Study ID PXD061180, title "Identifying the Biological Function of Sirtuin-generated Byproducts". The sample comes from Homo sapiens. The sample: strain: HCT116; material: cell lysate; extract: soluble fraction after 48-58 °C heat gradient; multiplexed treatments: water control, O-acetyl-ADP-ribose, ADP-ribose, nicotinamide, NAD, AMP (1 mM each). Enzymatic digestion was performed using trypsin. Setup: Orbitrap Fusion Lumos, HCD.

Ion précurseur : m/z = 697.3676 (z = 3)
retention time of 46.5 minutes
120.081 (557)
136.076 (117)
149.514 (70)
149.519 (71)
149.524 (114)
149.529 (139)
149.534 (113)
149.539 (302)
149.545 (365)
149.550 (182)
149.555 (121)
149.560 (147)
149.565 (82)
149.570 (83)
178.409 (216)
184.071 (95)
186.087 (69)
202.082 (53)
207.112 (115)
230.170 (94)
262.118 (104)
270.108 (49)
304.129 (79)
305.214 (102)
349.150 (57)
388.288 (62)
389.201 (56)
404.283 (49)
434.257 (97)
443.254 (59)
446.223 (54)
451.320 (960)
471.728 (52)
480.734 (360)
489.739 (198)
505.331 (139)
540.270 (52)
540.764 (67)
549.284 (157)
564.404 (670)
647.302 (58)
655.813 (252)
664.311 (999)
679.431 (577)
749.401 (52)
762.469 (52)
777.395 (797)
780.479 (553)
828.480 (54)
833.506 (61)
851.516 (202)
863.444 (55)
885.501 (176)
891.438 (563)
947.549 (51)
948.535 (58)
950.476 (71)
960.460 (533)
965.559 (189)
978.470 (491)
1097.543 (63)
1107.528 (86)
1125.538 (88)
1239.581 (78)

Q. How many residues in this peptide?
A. Its length is 13 residues.

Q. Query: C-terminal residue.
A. Lysine (K).

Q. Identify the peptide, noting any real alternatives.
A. (+304.21)-EDDLNSFNATDLK(+304.21) (0.99)

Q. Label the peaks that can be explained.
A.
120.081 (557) [Imm-F]
136.076 (117) [n/a]
149.514 (70) [n/a]
149.519 (71) [n/a]
149.524 (114) [n/a]
149.529 (139) [n/a]
149.534 (113) [n/a]
149.539 (302) [n/a]
149.545 (365) [n/a]
149.550 (182) [n/a]
149.555 (121) [n/a]
149.560 (147) [n/a]
149.565 (82) [n/a]
149.570 (83) [n/a]
178.409 (216) [n/a]
184.071 (95) [NS-H2O internal]
186.087 (69) [NA internal]
202.082 (53) [NS internal]
207.112 (115) [n/a]
230.170 (94) [n/a]
262.118 (104) [FN internal]
270.108 (49) [n/a]
304.129 (79) [n/a]
305.214 (102) [cleaved tag]
349.150 (57) [NSF internal]
388.288 (62) [n/a]
389.201 (56) [n/a]
404.283 (49) [n/a]
434.257 (97) [b1]
443.254 (59) [n/a]
446.223 (54) [n/a]
451.320 (960) [y1]
471.728 (52) [n/a]
480.734 (360) [n/a]
489.739 (198) [n/a]
505.331 (139) [n/a]
540.270 (52) [n/a]
540.764 (67) [n/a]
549.284 (157) [b2]
564.404 (670) [y2]
647.302 (58) [n/a]
655.813 (252) [n/a]
664.311 (999) [b3]
679.431 (577) [y3]
749.401 (52) [a4]
762.469 (52) [y4-H2O]
777.395 (797) [b4]
780.479 (553) [y4]
828.480 (54) [n/a]
833.506 (61) [y5-H2O]
851.516 (202) [y5]
863.444 (55) [a5]
885.501 (176) [n/a]
891.438 (563) [b5]
947.549 (51) [y6-H2O]
948.535 (58) [y6-NH3]
950.476 (71) [a6]
960.460 (533) [b6-H2O]
965.559 (189) [y6]
978.470 (491) [b6]
1097.543 (63) [a7]
1107.528 (86) [b7-H2O]
1125.538 (88) [b7]
1239.581 (78) [b8]

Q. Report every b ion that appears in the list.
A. b1, b2, b3, b4, b5, b6, b7 and b8.

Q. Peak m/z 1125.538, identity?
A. m/z 1125.538 is identified as b7, representing the first 7 residues (EDDLNSF), charge 1+.

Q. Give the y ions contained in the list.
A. y1, y2, y3, y4, y5 and y6.

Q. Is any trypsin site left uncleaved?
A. None.